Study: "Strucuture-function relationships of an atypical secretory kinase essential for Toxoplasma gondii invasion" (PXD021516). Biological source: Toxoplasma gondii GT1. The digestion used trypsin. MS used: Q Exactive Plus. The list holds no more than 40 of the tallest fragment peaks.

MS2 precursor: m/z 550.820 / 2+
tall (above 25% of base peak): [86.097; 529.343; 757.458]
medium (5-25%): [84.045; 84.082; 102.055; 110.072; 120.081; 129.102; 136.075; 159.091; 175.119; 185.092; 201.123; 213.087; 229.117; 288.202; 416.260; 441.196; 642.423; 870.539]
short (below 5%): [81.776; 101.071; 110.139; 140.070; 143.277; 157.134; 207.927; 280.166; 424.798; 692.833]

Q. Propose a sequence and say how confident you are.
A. ETLDLLQLR
Reliability: confident, 99%

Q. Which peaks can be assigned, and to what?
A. 175.119 -> y1+, 288.202 -> y2+, 416.260 -> y3+, 529.343 -> y4+, 642.423 -> y5+, 757.458 -> y6+, 870.539 -> y7+, 213.087 -> b2-H2O+, 441.196 -> b4-H2O+, 102.055 -> a1+, 201.123 -> internal-LD-CO, 229.117 -> internal-LD, 84.045 -> immonium E-H2O, 86.097 -> immonium L/I, 101.071 -> immonium Q

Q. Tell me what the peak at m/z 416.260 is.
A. What appears at m/z 416.260 is y3+, namely the last 3 residues (QLR), charge 1+.